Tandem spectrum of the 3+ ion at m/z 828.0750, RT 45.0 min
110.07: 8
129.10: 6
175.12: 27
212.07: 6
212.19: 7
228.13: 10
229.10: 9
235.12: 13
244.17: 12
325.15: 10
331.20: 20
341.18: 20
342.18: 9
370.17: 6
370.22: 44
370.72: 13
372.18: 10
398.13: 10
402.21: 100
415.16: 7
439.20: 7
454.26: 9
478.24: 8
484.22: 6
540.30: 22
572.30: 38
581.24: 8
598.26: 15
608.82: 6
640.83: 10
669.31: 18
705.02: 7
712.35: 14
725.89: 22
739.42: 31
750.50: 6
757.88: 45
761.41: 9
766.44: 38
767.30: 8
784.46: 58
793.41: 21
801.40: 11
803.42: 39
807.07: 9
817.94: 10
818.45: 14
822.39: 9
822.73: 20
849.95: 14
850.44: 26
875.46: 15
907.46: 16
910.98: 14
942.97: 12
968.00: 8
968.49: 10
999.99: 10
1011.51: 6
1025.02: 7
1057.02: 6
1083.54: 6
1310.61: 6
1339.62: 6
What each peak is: 175.12 is y1, 803.42 is y6, 402.21 is y6++, 572.30 is y9++, 640.83 is y10++, 757.88 is y12++, 793.41 is y13++, 849.95 is y14++, 907.46 is y15++, 942.97 is y16++, 999.99 is y17++, 1057.02 is y18++, 705.02 is y18+++, 484.22 is b4, 598.26 is b5, 669.31 is b6, 1339.62 is b12, 739.42 is y6-CH4SO, 540.30 is y9-CH4SO++, 725.89 is y12-CH4SO++, 761.41 is y13-CH4SO++, 817.94 is y14-CH4SO++, 875.46 is y15-CH4SO++, 910.98 is y16-CH4SO++, 968.00 is y17-CH4SO++, 1025.02 is y18-CH4SO++, 581.24 is b5-NH3, 767.30 is b7-NH3, 229.10 is a2, 342.18 is a3, 822.39 is precursor-NH3+++, 228.13 is LN internal, 235.12 is PH internal, 341.18 is PKD internal, 372.18 is PHH internal, 415.16 is NNAD internal, 478.24 is HPKD internal, 712.35 is PHHPKD internal, 110.07 is immonium H, 818.45 is y14-CH4SO++ isotope, 850.44 is y14++ isotope
Call: C[Pyro-carbamidomethyl]LLNNADLAPHHPKDPVEM[Oxidation]RR
Chance of being right: 65%
Runners-up: C[Pyro-carbamidomethyl]LLNNADLAPHHPKDP[Oxidation]VEMRR (prob. 5%)
Observed mass: 2481.203 Da

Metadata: The study's record names Mus musculus and Rattus norvegicus. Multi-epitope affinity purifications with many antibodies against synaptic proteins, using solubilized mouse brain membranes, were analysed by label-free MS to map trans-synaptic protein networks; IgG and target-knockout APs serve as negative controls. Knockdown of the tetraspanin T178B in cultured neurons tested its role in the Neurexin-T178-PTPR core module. Proteolysis: trypsin.